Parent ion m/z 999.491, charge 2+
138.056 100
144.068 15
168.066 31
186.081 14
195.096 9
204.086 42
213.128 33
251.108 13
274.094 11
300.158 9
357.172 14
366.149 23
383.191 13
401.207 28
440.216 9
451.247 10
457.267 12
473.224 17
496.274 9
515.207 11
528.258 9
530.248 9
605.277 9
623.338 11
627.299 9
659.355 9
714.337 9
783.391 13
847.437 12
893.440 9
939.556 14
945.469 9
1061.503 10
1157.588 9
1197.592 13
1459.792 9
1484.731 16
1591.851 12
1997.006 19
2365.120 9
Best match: TALDLGFGDAVHVYDGPGPP (90%)
Modified residues: none
Formula: C91H132N22O29
Share of listed intensity explained: 25%
Backbone bonds with an ion: 6 of 19
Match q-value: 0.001
Taxon: Homo sapiens
Neutral mass: 1996.967 Da
Identified fragments: 213.128 [y2] | 401.207 [b4] | 1484.731 [y15] | 783.391 [y8-H2O] | 1197.592 [b12] | 383.191 [b4-H2O] | 300.158 [int(ALD)] | 714.337 [y14++] | 1459.792 [b14] | 893.440 [b18++] | 496.274 [b5-H2O]

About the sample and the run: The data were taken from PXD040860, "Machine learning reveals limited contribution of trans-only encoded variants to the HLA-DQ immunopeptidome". Derived from Homo sapiens. Conditions of this sample: run type: fraction series; strain: IHW09043; material: HLA-homozygous B lymphoblastoid cells; medium: RPMI with 15% fetal bovine serum and sodium pyruvate; extract: HLA-DQ-bound peptides (SPVL3 antibody affinity eluate); fraction: RP-HPLC fraction 24. Enzyme: none (no digestion step). Instrument: TripleTOF 5600.